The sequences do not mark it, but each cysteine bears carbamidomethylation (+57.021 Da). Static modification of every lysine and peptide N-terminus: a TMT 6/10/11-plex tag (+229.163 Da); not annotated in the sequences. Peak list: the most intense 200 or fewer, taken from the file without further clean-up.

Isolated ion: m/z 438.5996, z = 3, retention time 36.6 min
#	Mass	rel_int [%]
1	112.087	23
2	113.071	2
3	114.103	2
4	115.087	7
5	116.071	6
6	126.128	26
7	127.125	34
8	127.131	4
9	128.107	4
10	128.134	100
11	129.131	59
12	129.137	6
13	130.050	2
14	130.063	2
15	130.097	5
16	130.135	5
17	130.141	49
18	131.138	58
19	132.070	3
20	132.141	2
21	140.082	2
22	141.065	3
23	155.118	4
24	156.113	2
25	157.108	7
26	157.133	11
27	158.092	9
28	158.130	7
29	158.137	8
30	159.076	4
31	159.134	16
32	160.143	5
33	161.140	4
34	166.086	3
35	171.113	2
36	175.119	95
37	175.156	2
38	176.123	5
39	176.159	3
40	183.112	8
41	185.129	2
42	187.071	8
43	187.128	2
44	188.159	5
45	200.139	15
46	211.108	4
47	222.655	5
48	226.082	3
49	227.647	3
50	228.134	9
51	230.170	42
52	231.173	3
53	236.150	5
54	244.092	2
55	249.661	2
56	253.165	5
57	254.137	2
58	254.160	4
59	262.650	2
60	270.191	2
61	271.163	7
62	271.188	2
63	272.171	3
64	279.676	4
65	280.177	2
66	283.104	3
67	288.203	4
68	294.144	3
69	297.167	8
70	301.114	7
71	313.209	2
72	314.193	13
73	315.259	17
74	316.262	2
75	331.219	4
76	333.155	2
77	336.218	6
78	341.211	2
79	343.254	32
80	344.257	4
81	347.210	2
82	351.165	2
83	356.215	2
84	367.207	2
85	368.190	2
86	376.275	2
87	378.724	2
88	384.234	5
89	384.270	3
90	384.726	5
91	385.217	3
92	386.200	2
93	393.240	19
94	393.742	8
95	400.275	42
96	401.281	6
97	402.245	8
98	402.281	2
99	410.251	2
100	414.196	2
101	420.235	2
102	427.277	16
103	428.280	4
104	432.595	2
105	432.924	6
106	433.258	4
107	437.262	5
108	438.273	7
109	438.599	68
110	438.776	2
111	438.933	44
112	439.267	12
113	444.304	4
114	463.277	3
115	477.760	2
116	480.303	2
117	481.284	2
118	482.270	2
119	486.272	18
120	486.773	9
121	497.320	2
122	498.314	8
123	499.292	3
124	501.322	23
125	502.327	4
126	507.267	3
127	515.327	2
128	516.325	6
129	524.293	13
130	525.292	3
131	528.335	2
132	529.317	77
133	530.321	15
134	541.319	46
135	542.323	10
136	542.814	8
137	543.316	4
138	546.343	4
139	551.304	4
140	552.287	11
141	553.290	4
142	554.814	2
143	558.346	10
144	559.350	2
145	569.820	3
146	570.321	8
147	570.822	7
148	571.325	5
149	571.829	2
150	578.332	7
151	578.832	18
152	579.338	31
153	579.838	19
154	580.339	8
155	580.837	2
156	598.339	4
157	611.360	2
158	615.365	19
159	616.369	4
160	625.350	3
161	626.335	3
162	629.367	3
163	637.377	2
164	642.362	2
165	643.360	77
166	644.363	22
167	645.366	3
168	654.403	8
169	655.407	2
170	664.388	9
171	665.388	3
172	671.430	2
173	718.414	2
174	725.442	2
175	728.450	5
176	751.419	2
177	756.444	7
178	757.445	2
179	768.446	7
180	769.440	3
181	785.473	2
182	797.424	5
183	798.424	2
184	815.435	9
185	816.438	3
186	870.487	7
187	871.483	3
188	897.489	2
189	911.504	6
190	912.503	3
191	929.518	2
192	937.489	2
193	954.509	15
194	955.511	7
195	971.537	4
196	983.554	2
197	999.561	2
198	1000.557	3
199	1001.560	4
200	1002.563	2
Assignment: IGENINIRR
Certainty: high, 99%
Calculated monoisotopic mass: 1312.7778 Da; Error: -0.6 ppm; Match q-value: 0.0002
Peak identities:
- 112.087: Imm-R-NH3
- 126.128: tag reporter
- 127.125: tag reporter
- 127.131: tag reporter
- 128.134: tag reporter
- 129.131: tag reporter
- 129.137: tag reporter
- 130.135: tag reporter
- 130.141: tag reporter
- 131.138: tag reporter
- 132.141: tag reporter M+1
- 157.108: y1-H2O
- 158.092: y1-NH3
- 159.076: internal GE-CO
- 175.119: y1
- 176.123: y1 M+1
- 187.071: internal GE
- 200.139: internal NI-CO
- 222.655: y3²⁺
- 226.082: internal EN-H2O
- 228.134: internal NI
- 230.170: whole tag
- 231.173: whole tag M+1
- 244.092: internal EN
- 270.191: internal IR
- 271.163: y4-NH3²⁺
- 279.676: y4²⁺
- 280.177: y4²⁺ M+1
- 283.104: internal GEN-H2O
- 301.114: internal GEN
- 313.209: y2-H2O
- 314.193: y2-NH3
- 315.259: a1
- 316.262: a1 M+1
- 331.219: y2
- 336.218: y5²⁺
- 343.254: b1
- 344.257: b1 M+1
- 384.234: internal NIR
- 384.726: y6-NH3²⁺
- 393.240: y6²⁺
- 393.742: y6²⁺ M+1
- 400.275: b2
- 401.281: b2 M+1
- 402.281: b2 M+2
- 414.196: internal GENI
- 427.277: y3-NH3
- 428.280: y3-NH3 M+1
- 432.595: p-H2O³⁺
- 432.924: p-NH3³⁺
- 433.258: p-NH3³⁺ M+1
- 438.599: p³⁺
- 438.933: p³⁺ M+1
- 439.267: p³⁺ M+2
- 444.304: y3
- 477.760: y8-NH3²⁺
- 486.272: y8²⁺
- 486.773: y8²⁺ M+1
- 497.320: internal INIR
- 501.322: a3
- 502.327: a3 M+1
- 529.317: b3
- 530.321: b3 M+1
- 541.319: y4-NH3
- 542.323: y4-NH3 M+1
- 558.346: y4
- 559.350: y4 M+1
- 615.365: a4
- 616.369: a4 M+1
- 625.350: b4-H2O
- 626.335: b4-NH3
- 643.360: b4
- 644.363: b4 M+1
- 645.366: b4 M+2
- 654.403: y5-NH3
- 655.407: y5-NH3 M+1
- 671.430: y5
- 728.450: a5
- 756.444: b5
- 757.445: b5 M+1
- 768.446: y6-NH3
- 785.473: y6
- 870.487: b6
- 871.483: b6 M+1
- 897.489: y7-NH3
- 954.509: y8-NH3
- 955.511: y8-NH3 M+1
- 971.537: y8

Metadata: Digestion enzyme: trypsin.